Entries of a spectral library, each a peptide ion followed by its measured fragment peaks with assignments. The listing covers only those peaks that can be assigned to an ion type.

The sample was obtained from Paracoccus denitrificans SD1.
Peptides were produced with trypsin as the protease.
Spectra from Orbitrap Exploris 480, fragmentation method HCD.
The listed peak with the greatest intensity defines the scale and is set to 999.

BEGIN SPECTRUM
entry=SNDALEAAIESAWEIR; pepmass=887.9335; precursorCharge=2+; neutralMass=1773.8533
   peak_mz     I(rel)      label
================================
   157.133         46 internal AL-CO
   175.119        215       y(1)
   185.128         60 internal AL
   187.071         50 internal DA
   202.082        189       b(2)
   230.078         45 internal ND
   243.134         76 internal LE
   288.203        231       y(2)
   300.081         74   b(3)-NH3
   300.155         51 internal DAL
   301.114         83 internal NDA
   314.172         73 internal ALE
   317.109        593       b(3)
   360.151         54       a(4)
   370.136        103   b(4)-H2O
   371.120        202   b(4)-NH3
   385.211         54 internal ALEA
   388.146        510       b(4)
   417.244        111       y(3)
   473.235        102       a(5)
   483.219        101   b(5)-H2O
   484.204         80   b(5)-NH3
   501.229        156       b(5)
   603.324        167       y(4)
   612.260         62   b(6)-H2O
   613.249         49   b(6)-NH3
   630.272         92       b(6)
   674.363        136       y(5)
   683.294         69   b(7)-H2O
   684.280         71   b(7)-NH3
   701.310        114       b(7)
   754.338         41   b(8)-H2O
   755.322         63   b(8)-NH3
   761.393        450       y(6)
   772.347        134       b(8)
   872.426         38   y(7)-H2O
   890.436        715       y(7)
  1003.520        810       y(8)
  1074.557        884       y(9)
  1145.595        999      y(10)
  1256.631         99  y(11)-H2O
  1274.638        958      y(11)
  1387.724        376      y(12)
  1458.756         94      y(13)
  1573.792         49      y(14)
END SPECTRUM
Certainty: 99%

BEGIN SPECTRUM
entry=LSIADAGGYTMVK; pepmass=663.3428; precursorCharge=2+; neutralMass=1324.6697
   peak_mz     I(rel)      label
================================
   129.102        263   y(1)-H2O
   130.086        107   y(1)-NH3
   136.076        144     imm. Y
   147.113        245       y(1)
   157.134        215 internal IA-CO
   159.077        103 internal AD-CO
   173.129        530       a(2)
   183.113        102   b(2)-H2O
   185.128        211 internal IA
   187.071        210 internal AD
   201.123        679       b(2)
   246.181        121       y(2)
   254.150         49 internal SIA-H2O
   258.109         48 internal ADA
   272.159        105 internal SIA
   296.197        541   b(3)-H2O
   300.156        162 internal IAD
   314.207        131       b(3)
   357.248         95       a(4)
   377.222        133       y(3)
   385.244         81       b(4)
   387.189         88 internal SIAD
   478.272        147       y(4)
   698.352        148       y(6)
   755.375        550       y(7)
   826.411        568       y(8)
   941.439        904       y(9)
  1012.476        999      y(10)
  1125.558        218      y(11)
  1212.587        174      y(12)
END SPECTRUM
Certainty: 99%

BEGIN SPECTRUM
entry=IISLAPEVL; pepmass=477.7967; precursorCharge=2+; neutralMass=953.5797
   peak_mz     I(rel)      label
================================
    70.066        177     imm. P
    72.081        999     imm. V
    84.045         33 imm. E-H2O
    86.097        913   imm. L/I
   102.055         45     imm. E
   132.102        498       y(1)
   199.109         32 internal PE-CO
   199.180        234       a(2)
   201.123         30 internal IS
   227.102        241 internal PE
   227.175        115       b(2)
   231.171        131       y(2)
   272.160        108 internal SLA
   296.197         51   b(3)-H2O
   298.138         79 internal APE
   314.208         49       b(3)
   326.172        150 internal PEV
   385.243        183 internal ISLA
   409.282         80   b(4)-H2O
   427.291         30       b(4)
   439.253         29   y(4)-H2O
   457.266         95       y(4)
   470.331         27       a(5)
   498.327        164       b(5)
END SPECTRUM
Certainty: 99%

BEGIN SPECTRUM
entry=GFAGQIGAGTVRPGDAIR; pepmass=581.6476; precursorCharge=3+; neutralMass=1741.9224
   peak_mz     I(rel)      label
================================
   120.081        388     imm. F
   129.066         63 internal AG
   173.128        162 internal TV-CO
   175.119        178       y(1)
   177.102        706       a(2)
   186.087         89 internal GQ
   201.123         85 internal TV
   205.097        430       b(2)
   257.124        104 internal AGQ
   276.134        117       b(3)
   333.155         33       b(4)
   359.240        246       y(3)
   444.185         26   b(5)-NH3
   461.212         30       b(5)
   521.294        120    y(10)++
   556.811         97    y(11)++
   576.812         32 y(12)-NH3++
   585.322        999    y(12)++
   628.339         97       y(6)
   641.864        607    y(13)++
   697.383         72 y(14)-NH3++
   705.894        176    y(14)++
   725.894         86 y(15)-NH3++
   734.405        771    y(15)++
   761.411         56 y(16)-NH3++
   767.419         27   y(7)-NH3
   769.923        581    y(16)++
  1152.612         26  y(12)-NH3
END SPECTRUM
Certainty: 99%

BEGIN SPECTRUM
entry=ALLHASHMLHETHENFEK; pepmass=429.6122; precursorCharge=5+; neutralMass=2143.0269
   peak_mz     I(rel)      label
================================
   157.133        999       a(2)
   185.128        342       b(2)
   258.145        145   y(2)-H2O
   423.219        464       y(3)
   452.708        154     y(7)++
   472.215        163   y(11)+++
   517.907        145   y(12)+++
   519.255        279   y(4)-H2O
   570.595        336   y(14)+++
   585.761        398     y(9)++
   616.279        488   y(15)+++
   642.301        207    y(10)++
   666.309        214       y(5)
   707.823        158    y(11)++
   904.418        143       y(7)
END SPECTRUM
Certainty: 99%